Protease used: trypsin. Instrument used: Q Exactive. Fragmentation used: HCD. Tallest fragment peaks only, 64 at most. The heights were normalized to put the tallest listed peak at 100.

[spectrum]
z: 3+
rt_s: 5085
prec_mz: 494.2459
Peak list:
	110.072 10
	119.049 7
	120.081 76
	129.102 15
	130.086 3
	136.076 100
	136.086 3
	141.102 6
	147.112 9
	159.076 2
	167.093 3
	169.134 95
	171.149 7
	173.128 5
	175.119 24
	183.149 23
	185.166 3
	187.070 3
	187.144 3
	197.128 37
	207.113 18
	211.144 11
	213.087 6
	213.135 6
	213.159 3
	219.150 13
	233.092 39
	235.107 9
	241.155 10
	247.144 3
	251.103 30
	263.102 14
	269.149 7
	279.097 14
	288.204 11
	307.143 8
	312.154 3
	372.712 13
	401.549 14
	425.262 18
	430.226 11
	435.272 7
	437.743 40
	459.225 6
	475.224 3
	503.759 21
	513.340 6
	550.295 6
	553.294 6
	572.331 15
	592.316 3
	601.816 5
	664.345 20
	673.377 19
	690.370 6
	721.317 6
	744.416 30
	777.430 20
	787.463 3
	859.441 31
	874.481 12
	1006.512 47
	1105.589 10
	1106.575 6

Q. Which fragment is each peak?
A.
ion	m/z
y1 +R	175.119
y2 +L	288.204
y3 +H	425.262
y3++	213.135
y4 +F	572.331
y5 +T	673.377
y6 +A	744.416
y6++	372.712
y7 +D	859.441
y7++	430.226
y8 +F	1006.512
y8++	503.759
y9 +V	1105.589
y9++	553.294
y10++ +P	601.816
y10+++	401.549
b2 +YD	279.097
a2	251.103
int DA-CO	159.076
int PV-CO	169.134
int DA	187.070
int PV	197.128
int DP	213.087
int VF-CO	219.150
int FD-CO	235.107
int VF	247.144
int FD	263.102
int DPV	312.154
int DPVF	459.225
immonium H	110.072
immonium F	120.081
immonium Y	136.076

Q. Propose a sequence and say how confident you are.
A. YDPVFDATFHLR
Conf.: 99%